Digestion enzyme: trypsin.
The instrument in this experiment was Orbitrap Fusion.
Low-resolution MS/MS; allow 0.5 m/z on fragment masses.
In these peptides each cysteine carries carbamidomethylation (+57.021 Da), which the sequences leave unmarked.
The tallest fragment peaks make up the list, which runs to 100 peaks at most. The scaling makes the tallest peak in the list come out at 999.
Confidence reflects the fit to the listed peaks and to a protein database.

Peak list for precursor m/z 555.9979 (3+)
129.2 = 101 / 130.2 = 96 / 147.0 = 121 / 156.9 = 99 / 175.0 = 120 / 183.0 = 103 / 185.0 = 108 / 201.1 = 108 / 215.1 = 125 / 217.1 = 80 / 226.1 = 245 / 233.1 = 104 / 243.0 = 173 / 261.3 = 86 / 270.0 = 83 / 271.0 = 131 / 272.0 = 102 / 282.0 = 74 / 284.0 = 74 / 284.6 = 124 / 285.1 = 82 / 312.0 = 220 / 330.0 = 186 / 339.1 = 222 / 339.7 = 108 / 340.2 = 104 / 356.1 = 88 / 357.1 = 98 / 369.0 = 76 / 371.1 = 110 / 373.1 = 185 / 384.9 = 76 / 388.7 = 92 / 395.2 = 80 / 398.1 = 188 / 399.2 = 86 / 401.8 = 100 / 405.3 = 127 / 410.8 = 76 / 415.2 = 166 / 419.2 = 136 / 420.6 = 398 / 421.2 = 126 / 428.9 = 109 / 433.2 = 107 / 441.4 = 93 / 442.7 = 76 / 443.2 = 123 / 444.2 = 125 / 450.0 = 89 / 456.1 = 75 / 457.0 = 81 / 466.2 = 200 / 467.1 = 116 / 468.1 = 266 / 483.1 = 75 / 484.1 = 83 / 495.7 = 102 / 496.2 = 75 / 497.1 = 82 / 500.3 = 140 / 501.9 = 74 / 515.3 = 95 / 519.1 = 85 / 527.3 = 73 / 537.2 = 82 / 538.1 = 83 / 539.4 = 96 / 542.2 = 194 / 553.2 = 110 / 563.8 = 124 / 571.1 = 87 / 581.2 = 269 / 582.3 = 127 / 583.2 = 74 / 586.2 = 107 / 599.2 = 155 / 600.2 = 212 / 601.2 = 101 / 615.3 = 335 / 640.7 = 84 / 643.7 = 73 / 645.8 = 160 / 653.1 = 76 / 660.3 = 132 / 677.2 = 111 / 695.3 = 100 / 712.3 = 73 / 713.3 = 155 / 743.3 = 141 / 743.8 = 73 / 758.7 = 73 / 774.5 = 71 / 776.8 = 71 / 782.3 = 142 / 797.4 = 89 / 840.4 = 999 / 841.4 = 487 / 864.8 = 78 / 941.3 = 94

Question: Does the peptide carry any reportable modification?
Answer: No.

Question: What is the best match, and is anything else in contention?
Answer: ISEIVNGLPQLELLK (0.99)

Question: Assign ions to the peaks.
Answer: {"147.0": "y1", "373.1": "y3", "615.3": "y5", "743.3": "y6", "840.4": "y7", "420.6": "y7^2+", "776.8": "y14^2+", "330.0": "b3", "443.2": "b4", "542.2": "b5", "713.3": "b7", "357.1": "b7^2+", "183.0": "b2-H2O", "312.0": "b3-H2O", "415.2": "a4", "841.4": "y7 isotope"}

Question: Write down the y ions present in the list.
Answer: y1, y3, y5, y6, y7 and y14.

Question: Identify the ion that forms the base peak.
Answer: m/z 840.4: y7, the last 7 residues (PQLELLK), charge 1+.